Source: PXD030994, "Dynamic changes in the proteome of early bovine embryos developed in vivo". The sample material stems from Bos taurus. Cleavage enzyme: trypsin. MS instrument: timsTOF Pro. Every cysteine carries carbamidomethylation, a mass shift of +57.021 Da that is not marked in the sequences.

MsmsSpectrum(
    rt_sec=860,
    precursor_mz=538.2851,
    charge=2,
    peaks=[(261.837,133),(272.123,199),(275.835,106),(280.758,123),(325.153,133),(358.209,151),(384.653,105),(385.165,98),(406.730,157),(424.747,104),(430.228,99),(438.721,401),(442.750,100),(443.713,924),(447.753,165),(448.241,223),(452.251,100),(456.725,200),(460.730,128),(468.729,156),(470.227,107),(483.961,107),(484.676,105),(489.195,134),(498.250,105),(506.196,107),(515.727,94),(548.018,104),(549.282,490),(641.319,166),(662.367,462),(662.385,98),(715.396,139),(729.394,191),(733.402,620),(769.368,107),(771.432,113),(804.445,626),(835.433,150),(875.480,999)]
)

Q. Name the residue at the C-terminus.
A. Lysine, i.e. K.

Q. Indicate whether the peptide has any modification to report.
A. No, nothing to report.

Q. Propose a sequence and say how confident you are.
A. AEAAALTETAK (99%)

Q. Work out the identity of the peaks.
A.
| m/z | ion |
|---|---|
| 875.480 | y9 |
| 804.445 | y8 |
| 733.402 | y7 |
| 549.282 | y5 |
| 662.367 | y6 |
| 448.241 | y4 |
| 272.123 | b3 |
| 358.209 | y7-H2O^2+ |
| 715.396 | y7-H2O |
| 325.153 | b4-H2O |
| 430.228 | y4-H2O |

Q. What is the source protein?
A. Multidrug resistance-associated protein 4 (LOC515333, G3MW12), residues 1242 to 1252.

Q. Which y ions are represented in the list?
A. y4, y5, y6, y7, y8 and y9.

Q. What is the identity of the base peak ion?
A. The ion observed at m/z 875.480 is y9. It represents the last 9 residues (AAALTETAK), charge 1+.

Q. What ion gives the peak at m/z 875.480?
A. m/z 875.480 is labelled y9, which refers to the last 9 residues (AAALTETAK), charge 1+.